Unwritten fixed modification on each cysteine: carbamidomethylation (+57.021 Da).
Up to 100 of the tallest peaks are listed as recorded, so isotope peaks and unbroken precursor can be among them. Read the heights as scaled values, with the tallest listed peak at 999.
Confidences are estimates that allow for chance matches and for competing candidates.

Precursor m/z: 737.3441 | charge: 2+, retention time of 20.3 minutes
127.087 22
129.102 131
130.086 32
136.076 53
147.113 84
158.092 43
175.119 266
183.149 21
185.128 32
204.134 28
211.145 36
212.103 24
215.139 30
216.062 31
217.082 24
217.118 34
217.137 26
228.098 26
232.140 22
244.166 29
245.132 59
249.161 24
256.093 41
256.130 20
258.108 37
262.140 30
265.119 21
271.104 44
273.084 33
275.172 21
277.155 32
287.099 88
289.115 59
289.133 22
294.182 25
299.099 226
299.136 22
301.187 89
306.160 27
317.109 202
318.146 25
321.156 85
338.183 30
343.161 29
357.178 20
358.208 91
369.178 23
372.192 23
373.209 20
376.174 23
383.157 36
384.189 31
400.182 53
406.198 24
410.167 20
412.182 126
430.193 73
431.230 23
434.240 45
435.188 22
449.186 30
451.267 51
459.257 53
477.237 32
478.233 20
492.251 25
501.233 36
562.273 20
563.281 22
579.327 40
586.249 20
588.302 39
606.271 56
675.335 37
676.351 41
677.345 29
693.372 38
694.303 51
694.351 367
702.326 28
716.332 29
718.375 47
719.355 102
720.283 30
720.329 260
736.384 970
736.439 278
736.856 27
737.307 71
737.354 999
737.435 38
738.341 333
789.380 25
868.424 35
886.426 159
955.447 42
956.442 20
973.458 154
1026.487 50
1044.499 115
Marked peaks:
y1 +K	147.11
y2 +G	204.13
y3 +P	301.19
y4 +G	358.21
y5 +T	459.26
y6 +E	588.30
y7 +S	675.34
y8 +N	789.38
y9 +P	886.43
y10 +S	973.46
y11 +A	1044.50
b2 +[+43.0058]-GD	216.06
b3 +T	317.11
b4 +L	430.19
b5 +A	501.23
y1-H2O	129.10
y1-NH3	130.09
y9-H2O	868.42
y10-H2O	955.45
y10-H2O++	478.23
y11-H2O	1026.49
b3-H2O	299.10
b4-H2O	412.18
a3	289.12
internal GPG	212.10
internal ASP	256.13
internal SPN	299.14
internal TLAS	373.21
internal PNSETG	586.25
y10-H2O isotope	956.44
Call: [+43.0058]-GDTLASPNSETGPGK, 99%
Elemental formula: C59H96N18O26 | Theoretical neutral mass: 1472.6743 Da | Precursor error: -0.5 ppm | Explained intensity: 27% | From protein: Rho GTPase-activating protein 25 (ARHGAP25, P42331) | Position in protein: 528-542 | Taxon: Homo sapiens | Precursor neutral mass: 1472.674 Da | Order not fixed by the main ion series: G1-D2

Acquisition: The specimen is from Homo sapiens. Protease: trypsin. Fragmentation method: HCD.